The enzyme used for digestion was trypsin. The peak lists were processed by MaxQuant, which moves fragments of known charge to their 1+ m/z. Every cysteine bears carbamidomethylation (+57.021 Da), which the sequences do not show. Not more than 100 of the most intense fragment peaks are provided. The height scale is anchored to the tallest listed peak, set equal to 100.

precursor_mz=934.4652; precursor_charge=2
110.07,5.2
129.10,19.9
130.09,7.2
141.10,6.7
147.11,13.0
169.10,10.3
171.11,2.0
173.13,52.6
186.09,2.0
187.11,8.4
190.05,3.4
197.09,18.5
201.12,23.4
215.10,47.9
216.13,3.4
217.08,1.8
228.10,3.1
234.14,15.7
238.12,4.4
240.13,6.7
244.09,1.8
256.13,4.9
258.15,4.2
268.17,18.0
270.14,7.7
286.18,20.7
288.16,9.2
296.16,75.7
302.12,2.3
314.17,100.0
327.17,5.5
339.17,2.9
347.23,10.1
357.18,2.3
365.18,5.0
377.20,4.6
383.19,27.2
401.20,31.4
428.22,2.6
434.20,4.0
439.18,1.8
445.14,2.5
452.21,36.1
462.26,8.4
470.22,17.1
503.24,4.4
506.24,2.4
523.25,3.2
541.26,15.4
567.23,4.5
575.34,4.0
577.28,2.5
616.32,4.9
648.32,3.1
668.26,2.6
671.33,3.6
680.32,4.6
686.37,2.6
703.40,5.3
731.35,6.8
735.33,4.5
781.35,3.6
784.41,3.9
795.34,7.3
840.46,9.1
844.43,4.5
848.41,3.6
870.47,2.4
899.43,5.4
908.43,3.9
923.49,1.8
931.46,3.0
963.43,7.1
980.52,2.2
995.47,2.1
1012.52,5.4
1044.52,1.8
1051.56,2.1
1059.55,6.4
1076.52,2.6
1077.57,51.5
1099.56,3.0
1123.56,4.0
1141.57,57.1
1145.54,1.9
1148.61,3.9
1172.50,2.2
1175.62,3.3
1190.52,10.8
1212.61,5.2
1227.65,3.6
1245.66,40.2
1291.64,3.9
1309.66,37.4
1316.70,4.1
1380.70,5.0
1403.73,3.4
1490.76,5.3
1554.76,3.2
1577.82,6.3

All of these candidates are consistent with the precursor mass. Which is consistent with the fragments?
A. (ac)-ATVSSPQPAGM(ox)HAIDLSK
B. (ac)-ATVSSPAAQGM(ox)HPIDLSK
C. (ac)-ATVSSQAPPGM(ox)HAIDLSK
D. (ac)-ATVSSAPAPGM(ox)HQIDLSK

(D)

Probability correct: 0.99
Annotation: 147.11 = y1, 234.14 = y2, 347.23 = y3, 462.26 = y4, 575.34 = y5, 703.40 = y6, 840.46 = y7, 1044.52 = y9, 1141.57 = y10, 1212.61 = y11, 1309.66 = y12, 1380.70 = y13, 1554.76 = y15, 215.10 = b2, 314.17 = b3, 401.20 = b4, 129.10 = y1-H2O, 130.09 = y1-NH3, 216.13 = y2-H2O, 686.37 = y6-NH3, 923.49 = y8-CH4SO, 980.52 = y9-CH4SO, 1077.57 = y10-CH4SO, 1123.56 = y10-H2O, 1148.61 = y11-CH4SO, 1245.66 = y12-CH4SO, 1291.64 = y12-H2O, 1316.70 = y13-CH4SO, 1403.73 = y14-CH4SO, 1490.76 = y15-CH4SO, 197.09 = b2-H2O, 296.16 = b3-H2O, 383.19 = b4-H2O, 470.22 = b5-H2O, 541.26 = b6-H2O, 187.11 = a2, 286.18 = a3, 141.10 = internal AP-CO, 169.10 = internal AP, 173.13 = internal TV-CO, 201.12 = internal TV, 238.12 = internal SAP-H2O, 240.13 = internal APA, 256.13 = internal SAP, 270.14 = internal TVS-H2O, 288.16 = internal TVS, 302.12 = internal PGM(ox), 327.17 = internal SAPA, 357.18 = internal QID, 439.18 = internal PGM(ox)H, 567.23 = internal PGM(ox)HQ, 680.32 = internal PGM(ox)HQI, 110.07 = immonium H